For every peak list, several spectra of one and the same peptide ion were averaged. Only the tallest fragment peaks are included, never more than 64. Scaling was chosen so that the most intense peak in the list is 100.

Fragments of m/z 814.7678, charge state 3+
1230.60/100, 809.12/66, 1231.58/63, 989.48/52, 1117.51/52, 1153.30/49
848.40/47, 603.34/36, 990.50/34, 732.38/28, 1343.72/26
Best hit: HGVGVEGIVNHILQAWEIATGNK, probable
Modifications: none | Elemental formula: C109H172N32O32 | Monoisotopic mass: 2441.2815 Da | Cleavages seen: 8 of 22
Annotated peaks: 603.34 [y6], 732.38 [y7], 989.48 [y9], 1117.51 [y10], 1230.60 [y11], 1343.72 [y12], 1153.30 [y22 2+], 848.40 [b9], 809.12 [precursor-H2O 3+], 990.50 [y9 isotope], 1231.58 [y11 isotope]

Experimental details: Material from Zea mays was analysed. Fragmentation method: HCD. Fragments were measured at unit resolution, so match them within 0.5 m/z.